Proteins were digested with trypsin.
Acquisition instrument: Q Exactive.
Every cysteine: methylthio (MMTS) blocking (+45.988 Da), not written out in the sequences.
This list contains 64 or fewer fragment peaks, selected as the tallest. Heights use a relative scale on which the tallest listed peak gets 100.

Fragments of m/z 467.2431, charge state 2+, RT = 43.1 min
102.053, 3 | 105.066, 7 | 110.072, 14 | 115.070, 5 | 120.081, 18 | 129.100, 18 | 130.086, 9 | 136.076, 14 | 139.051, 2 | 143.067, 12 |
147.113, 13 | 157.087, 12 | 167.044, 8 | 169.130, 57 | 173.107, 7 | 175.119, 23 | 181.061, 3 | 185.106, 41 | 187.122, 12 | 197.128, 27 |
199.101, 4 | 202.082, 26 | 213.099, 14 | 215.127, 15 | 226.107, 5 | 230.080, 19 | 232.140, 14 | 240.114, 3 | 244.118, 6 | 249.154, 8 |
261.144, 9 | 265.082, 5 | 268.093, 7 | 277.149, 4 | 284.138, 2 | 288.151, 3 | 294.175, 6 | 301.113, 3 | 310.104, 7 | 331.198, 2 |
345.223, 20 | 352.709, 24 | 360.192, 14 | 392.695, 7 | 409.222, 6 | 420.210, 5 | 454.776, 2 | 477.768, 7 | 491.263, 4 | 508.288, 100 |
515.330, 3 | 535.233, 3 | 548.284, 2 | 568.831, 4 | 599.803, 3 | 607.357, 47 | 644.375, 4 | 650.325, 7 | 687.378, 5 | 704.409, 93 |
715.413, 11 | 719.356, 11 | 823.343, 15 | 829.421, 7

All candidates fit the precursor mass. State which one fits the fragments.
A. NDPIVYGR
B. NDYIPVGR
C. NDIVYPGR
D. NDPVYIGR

D
Totals of matched b and y ions: 6 for A, 5 for B, 5 for C and 8 for D.

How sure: 99%
Annotated peaks: [(175.119, "y1"), (232.140, "y2"), (345.223, "y3"), (508.288, "y4"), (607.357, "y5"), (704.409, "y6"), (352.709, "y6^2+"), (230.080, "b2"), (491.263, "y4-17"), (687.378, "y6-17"), (310.104, "b3-17"), (202.082, "a2"), (197.128, "PV internal"), (360.192, "PVY internal"), (136.076, "Imm-Y")]